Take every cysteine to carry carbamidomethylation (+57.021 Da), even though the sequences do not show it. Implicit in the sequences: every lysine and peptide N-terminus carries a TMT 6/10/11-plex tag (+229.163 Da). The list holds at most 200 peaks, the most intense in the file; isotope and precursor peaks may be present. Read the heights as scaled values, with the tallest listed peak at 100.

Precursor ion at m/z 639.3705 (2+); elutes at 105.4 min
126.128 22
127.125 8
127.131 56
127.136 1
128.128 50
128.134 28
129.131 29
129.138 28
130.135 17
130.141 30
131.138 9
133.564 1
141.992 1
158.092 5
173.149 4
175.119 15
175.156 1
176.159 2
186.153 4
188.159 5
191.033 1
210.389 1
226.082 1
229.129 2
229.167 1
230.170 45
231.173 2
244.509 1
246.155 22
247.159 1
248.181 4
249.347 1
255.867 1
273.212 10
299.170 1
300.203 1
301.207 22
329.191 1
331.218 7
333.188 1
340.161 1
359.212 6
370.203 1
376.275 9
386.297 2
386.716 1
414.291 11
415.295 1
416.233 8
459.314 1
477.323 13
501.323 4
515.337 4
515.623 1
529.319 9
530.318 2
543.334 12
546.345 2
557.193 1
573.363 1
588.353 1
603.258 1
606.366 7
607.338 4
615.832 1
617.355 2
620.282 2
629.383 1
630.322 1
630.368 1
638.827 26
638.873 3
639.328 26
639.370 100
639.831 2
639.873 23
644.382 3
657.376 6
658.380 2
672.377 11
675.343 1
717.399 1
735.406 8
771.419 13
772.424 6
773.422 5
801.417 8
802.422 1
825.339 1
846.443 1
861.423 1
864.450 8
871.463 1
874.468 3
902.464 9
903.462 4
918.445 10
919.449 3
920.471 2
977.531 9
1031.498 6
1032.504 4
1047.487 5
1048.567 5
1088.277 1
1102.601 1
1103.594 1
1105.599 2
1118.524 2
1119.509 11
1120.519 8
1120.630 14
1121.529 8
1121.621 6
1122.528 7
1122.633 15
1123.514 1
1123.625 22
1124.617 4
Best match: ALEEETK
Confidence: 99%
Runners-up: nothing close
PTMs: only the fixed ones
Molecular formula: C50[13C]8H98N10[15N]2O19
Mass error: -1.2 ppm
Explained intensity: 63%
Protein: Myosin-10 (MYH10, P35580)
Location: 1182-1188
Precursor neutral mass: 1276.726 Da
Assigned peaks:
mz,ion
376.275,y1
477.323,y2
606.366,y3
735.406,y4
864.450,y5
977.531,y6
301.207,b1
414.291,b2
543.334,b3
672.377,b4
801.417,b5
902.464,b6
459.314,y2-H2O
588.353,y3-H2O
717.399,y4-H2O
846.443,y5-H2O
273.212,a1
386.297,a2
515.337,a3
644.382,a4
773.422,a5
874.468,a6
630.368,precursor-H2O^2+
639.370,precursor^2+
230.170,whole tag
126.128,tag reporter
127.125,tag reporter
127.131,tag reporter
127.136,tag reporter
128.128,tag reporter
128.134,tag reporter
129.131,tag reporter
129.138,tag reporter
130.135,tag reporter
130.141,tag reporter
131.138,tag reporter
231.173,whole tag M+1
415.295,b2 M+1
639.873,precursor^2+ M+1
802.422,b5 M+1
903.462,b6 M+1
Another precursor seems to contribute: EGLQNMEAR, charge 2, m/z 638.83; its peaks: y1 175.119, y2 246.155, b2 416.233, b3 529.319, y5 620.282, b4 657.376, b5 771.419, y7 861.423, y8 918.445, b7 1031.498

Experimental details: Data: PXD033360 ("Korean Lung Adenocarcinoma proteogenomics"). The analysed material came from Homo sapiens. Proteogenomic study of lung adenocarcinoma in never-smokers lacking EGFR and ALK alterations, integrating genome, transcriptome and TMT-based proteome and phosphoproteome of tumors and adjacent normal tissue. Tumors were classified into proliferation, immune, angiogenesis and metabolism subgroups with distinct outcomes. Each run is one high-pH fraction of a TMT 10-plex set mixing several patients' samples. The sample: material: lung tissue; clinical group: never-smoker lung adenocarcinoma without EGFR or ALK alteration; extract: tryptic peptides, high-pH reversed-phase fraction, global proteome; fraction: 18. Protease: trypsin. The mass spectrometer used was Q Exactive, with HCD as the fragmentation method.